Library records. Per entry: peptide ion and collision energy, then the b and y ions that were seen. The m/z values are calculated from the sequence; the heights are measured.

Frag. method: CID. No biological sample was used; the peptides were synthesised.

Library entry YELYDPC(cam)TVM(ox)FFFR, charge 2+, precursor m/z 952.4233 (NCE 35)
1729.728 = 2 = b13;
1611.733 = 2 = y12;
1582.659 = 4 = b12;
1498.649 = 10 = y11;
1435.591 = 4 = b11;
1335.586 = 38 = y10;
1288.522 = 4 = b10;
1220.559 = 100 = y9;
1141.487 = 9 = b9;
1123.506 = 4 = y8;
1042.419 = 2 = b8;
963.476 = 4 = y7;
941.371 = 3 = b7;
870.892 = 1 = y13++;
862.428 = 5 = y6;
806.370 = 17 = y12++;
781.340 = 1 = b6;
763.360 = 14 = y5;
749.828 = 3 = y11++;
684.288 = 27 = b5;
668.297 = 5 = y10++;
616.324 = 6 = y4;
610.783 = 15 = y9++;
569.261 = 4 = b4;
562.257 = 1 = y8++;
469.256 = 5 = y3;
406.197 = 11 = b3;
322.187 = 3 = y2;
293.113 = 7 = b2

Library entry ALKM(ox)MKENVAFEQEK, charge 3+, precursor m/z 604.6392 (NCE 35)
1408.696 = 1 = b12;
1352.651 = 1 = y11;
1279.654 = 1 = b11;
1221.611 = 1 = y10;
1132.585 = 1 = b10;
1093.516 = 3 = y9;
1061.548 = 3 = b9;
964.473 = 7 = y8;
962.480 = 2 = b8;
870.937 = 1 = y14++;
850.430 = 11 = y7;
848.437 = 3 = b7;
833.402 = 11 = b14++;
814.395 = 41 = y13++;
768.881 = 4 = b13++;
751.362 = 100 = y6;
750.347 = 46 = y12++;
719.394 = 11 = b6;
704.852 = 5 = b12++;
680.325 = 53 = y5;
676.829 = 15 = y11++;
640.331 = 5 = b11++;
611.309 = 3 = y10++;
591.299 = 9 = b5;
566.796 = 15 = b10++;
547.262 = 3 = y9++;
533.257 = 16 = y4;
531.278 = 35 = b9++;
481.744 = 4 = b8++;
460.259 = 5 = b4;
425.719 = 5 = y7++;
424.722 = 5 = b7++;
404.214 = 6 = y3;
376.185 = 2 = y6++;
360.201 = 2 = b6++;
340.666 = 1 = y5++;
313.223 = 3 = b3;
296.153 = 1 = b5++;
276.155 = 3 = y2;
267.132 = 1 = y4++;
185.128 = 3 = b2

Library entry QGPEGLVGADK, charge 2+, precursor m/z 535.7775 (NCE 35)
942.489 = 3 = y10;
924.442 = 3 = b10;
885.468 = 15 = y9;
809.415 = 2 = b9;
788.415 = 3 = y8;
738.378 = 1 = b8;
681.357 = 4 = b7;
659.372 = 64 = y7;
602.351 = 13 = y6;
582.288 = 2 = b6;
489.267 = 59 = y5;
471.748 = 4 = y10++;
469.204 = 1 = b5;
443.237 = 35 = y9++;
412.183 = 3 = b4;
390.198 = 100 = y4;
333.177 = 7 = y3;
283.140 = 1 = b3;
262.140 = 15 = y2;
245.137 = 1 = y5++;
186.087 = 3 = b2

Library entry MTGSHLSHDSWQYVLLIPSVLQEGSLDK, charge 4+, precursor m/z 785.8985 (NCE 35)
1610.936 = 1 = y15;
1497.737 = 1 = b27++;
1426.235 = 1 = y25++;
1367.580 = 1 = b12;
1314.189 = 1 = y23++;
1311.655 = 2 = b23++;
1285.700 = 1 = y12;
1257.647 = 2 = y22++;
1239.521 = 1 = b11;
1183.104 = 3 = b21++;
1172.616 = 31 = y11;
1145.602 = 1 = y20++;
1126.562 = 3 = b20++;
1088.088 = 3 = y19++;
1077.028 = 3 = b19++;
1075.563 = 3 = y10;
1053.442 = 3 = b10;
1044.572 = 3 = y18++;
1033.512 = 5 = b18++;
1003.849 = 2 = y27+++;
998.827 = 7 = b27+++;
988.531 = 3 = y9;
984.985 = 100 = b17++;
970.166 = 4 = y26+++;
966.410 = 3 = b9;
951.533 = 2 = y17++;
951.159 = 2 = y25+++;
928.443 = 81 = b16++;
922.148 = 3 = y24+++;
893.779 = 4 = b24+++;
889.463 = 11 = y8;
887.503 = 3 = y16++;
876.462 = 3 = y23+++;
874.772 = 15 = b23+++;
871.901 = 33 = b15++;
851.383 = 1 = b8;
838.767 = 1 = y22+++;
831.758 = 3 = b22+++;
815.359 = 12 = b14++;
809.757 = 2 = y21+++;
776.378 = 27 = y7;
756.438 = 3 = y14++;
751.377 = 5 = b20+++;
718.354 = 5 = b19+++;
714.324 = 4 = b7;
699.896 = 5 = y13++;
684.294 = 10 = b12++;
656.993 = 24 = b17+++;
648.320 = 8 = y6;
643.354 = 4 = y12++;
627.292 = 3 = b6;
620.264 = 7 = b11++;
619.298 = 20 = b16+++;
586.812 = 36 = y11++;
581.603 = 13 = b15+++;
543.909 = 4 = b14+++;
538.285 = 2 = y10++;
527.225 = 2 = b10++;
519.277 = 9 = y5;
514.208 = 1 = b5;
462.256 = 6 = y4;
456.531 = 1 = b12+++;
445.235 = 7 = y8++;
426.195 = 2 = b8++;
413.845 = 1 = b11+++;
388.693 = 2 = y7++;
377.149 = 1 = b4;
375.224 = 1 = y3;
357.666 = 2 = b7++;
314.150 = 1 = b6++;
290.117 = 1 = b3;
284.466 = 1 = b8+++;
262.140 = 2 = y2;
260.142 = 1 = y5++

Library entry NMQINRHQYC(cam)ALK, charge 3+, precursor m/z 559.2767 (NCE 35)
1302.674 = 1 = y10;
1022.495 = 1 = b8;
919.445 = 2 = y7;
894.436 = 2 = b7;
782.387 = 6 = y6;
781.390 = 7 = y12++;
765.359 = 28 = b12++;
757.377 = 8 = b6;
715.870 = 100 = y11++;
708.817 = 28 = b11++;
673.298 = 5 = b10++;
654.328 = 6 = y5;
651.840 = 28 = y10++;
601.276 = 1 = b5;
595.298 = 23 = y9++;
593.283 = 2 = b9++;
538.277 = 6 = y8++;
511.751 = 8 = b8++;
491.265 = 2 = y4;
487.233 = 2 = b4;
460.226 = 2 = y7++;
447.722 = 4 = b7++;
391.697 = 1 = y6++;
379.192 = 1 = b6++;
374.149 = 7 = b3;
331.234 = 1 = y3;
327.668 = 1 = y5++;
260.197 = 1 = y2;
246.136 = 4 = y4++;
246.091 = 4 = b2

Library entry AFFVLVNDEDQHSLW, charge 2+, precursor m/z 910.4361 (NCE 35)
1615.775 = 23 = b14;
1601.759 = 1 = y13;
1502.691 = 8 = b13;
1454.691 = 4 = y12;
1415.659 = 6 = b12;
1355.623 = 20 = y11;
1278.600 = 7 = b11;
1242.539 = 39 = y10;
1150.542 = 8 = b10;
1143.470 = 77 = y9;
1035.515 = 14 = b9;
1029.427 = 19 = y8;
914.400 = 1 = y7;
874.918 = 1 = y14++;
808.391 = 100 = b14++;
801.383 = 12 = y13++;
791.445 = 19 = b7;
785.358 = 60 = y6;
751.849 = 80 = b13++;
727.849 = 2 = y12++;
708.333 = 10 = b12++;
678.315 = 28 = y11++;
677.402 = 53 = b6;
670.331 = 5 = y5;
621.773 = 1 = y10++;
578.334 = 36 = b5;
572.239 = 1 = y9++;
542.272 = 8 = y4;
515.217 = 1 = y8++;
465.250 = 18 = b4;
405.213 = 1 = y3;
366.181 = 13 = b3;
318.181 = 3 = y2

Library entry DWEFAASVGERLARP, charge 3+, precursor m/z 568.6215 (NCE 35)
1248.564 = 1 = b11;
1092.463 = 1 = b10;
963.421 = 1 = b9;
906.399 = 1 = b8;
897.526 = 1 = y8;
807.331 = 2 = b7;
798.458 = 1 = y7;
794.915 = 6 = y14++;
794.897 = 6 = b14++;
741.437 = 1 = y6;
720.299 = 4 = b6;
701.875 = 100 = y13++;
681.328 = 2 = b12++;
649.262 = 7 = b5;
637.354 = 63 = y12++;
624.786 = 3 = b11++;
612.394 = 1 = y5;
578.225 = 3 = b4;
563.820 = 7 = y11++;
528.301 = 23 = y10++;
492.783 = 18 = y9++;
456.293 = 2 = y4;
449.267 = 5 = y8++;
431.156 = 17 = b3;
399.733 = 8 = y7++;
371.222 = 2 = y6++;
343.209 = 2 = y3;
306.701 = 2 = y5++;
302.114 = 26 = b2;
272.172 = 1 = y2

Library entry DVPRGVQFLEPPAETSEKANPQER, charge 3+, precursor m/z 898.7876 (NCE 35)
1942.950 = 1 = y17;
1852.908 = 2 = b17;
1795.882 = 1 = y16;
1723.865 = 1 = b16;
1682.798 = 1 = y15;
1636.833 = 1 = b15;
1553.755 = 9 = y14;
1535.785 = 4 = b14;
1456.703 = 7 = y13;
1406.743 = 2 = b13;
1359.650 = 3 = y12;
1335.706 = 1 = b12;
1288.613 = 4 = y11;
1240.630 = 2 = y22++;
1238.653 = 2 = b11;
1196.101 = 1 = b22++;
1192.104 = 1 = y21++;
1159.570 = 11 = y10;
1141.600 = 100 = b10;
1132.071 = 1 = b21++;
1114.053 = 7 = y20++;
1085.542 = 2 = y19++;
1083.545 = 13 = b20++;
1058.522 = 10 = y9;
1036.008 = 1 = y18++;
1026.523 = 24 = b19++;
1012.557 = 13 = b9;
991.005 = 1 = b18++;
971.490 = 7 = y8;
926.957 = 1 = b17++;
899.473 = 1 = b8;
898.445 = 1 = y16++;
862.436 = 3 = b16++;
842.448 = 17 = y7;
841.903 = 9 = y15++;
818.920 = 2 = b15++;
777.381 = 90 = y14++;
768.396 = 22 = b14++;
752.405 = 6 = b7;
728.855 = 12 = y13++;
714.353 = 25 = y6;
703.875 = 1 = b13++;
680.329 = 2 = y12++;
668.356 = 2 = b12++;
644.810 = 6 = y11++;
643.316 = 16 = y5;
624.346 = 2 = b6;
619.830 = 1 = b11++;
580.289 = 8 = y10++;
571.304 = 2 = b10++;
529.273 = 17 = y4;
525.278 = 1 = b5;
506.782 = 2 = b9++;
486.249 = 1 = y8++;
468.257 = 2 = b4;
450.240 = 2 = b8++;
432.220 = 1 = y3;
421.728 = 5 = y7++;
322.162 = 1 = y5++;
312.677 = 1 = b6++;
312.155 = 1 = b3;
304.162 = 1 = y2;
265.140 = 1 = y4++;
263.143 = 1 = b5++

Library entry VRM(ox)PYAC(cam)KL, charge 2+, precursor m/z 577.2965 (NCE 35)
1022.491 = 7 = b8;
898.416 = 4 = y7;
894.396 = 100 = b7;
751.381 = 8 = y6;
734.365 = 60 = b6;
663.328 = 25 = b5;
654.328 = 1 = y5;
527.762 = 10 = y8++;
511.749 = 31 = b8++;
500.265 = 1 = b4;
491.265 = 13 = y4;
447.702 = 11 = b7++;
420.228 = 18 = y3;
403.212 = 14 = b3;
376.194 = 3 = y6++;
367.686 = 3 = b6++;
332.168 = 1 = b5++;
260.197 = 16 = y2;
256.177 = 7 = b2;
250.636 = 1 = b4++

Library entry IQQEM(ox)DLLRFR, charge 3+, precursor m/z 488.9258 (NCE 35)
1143.583 = 1 = b9;
987.482 = 1 = b8;
966.519 = 1 = y7;
874.398 = 1 = b7;
819.484 = 1 = y6;
761.313 = 1 = b6;
704.457 = 1 = y5;
676.343 = 15 = y10++;
646.286 = 1 = b5;
612.314 = 100 = y9++;
591.373 = 1 = y4;
572.295 = 1 = b9++;
548.284 = 8 = y8++;
499.251 = 1 = b4;
483.763 = 1 = y7++;
410.245 = 1 = y6++;
370.208 = 1 = b3;
352.732 = 5 = y5++;
322.187 = 1 = y2;
296.190 = 1 = y4++;
242.150 = 10 = b2;
239.648 = 1 = y3++;
175.119 = 1 = y1;
161.597 = 1 = y2++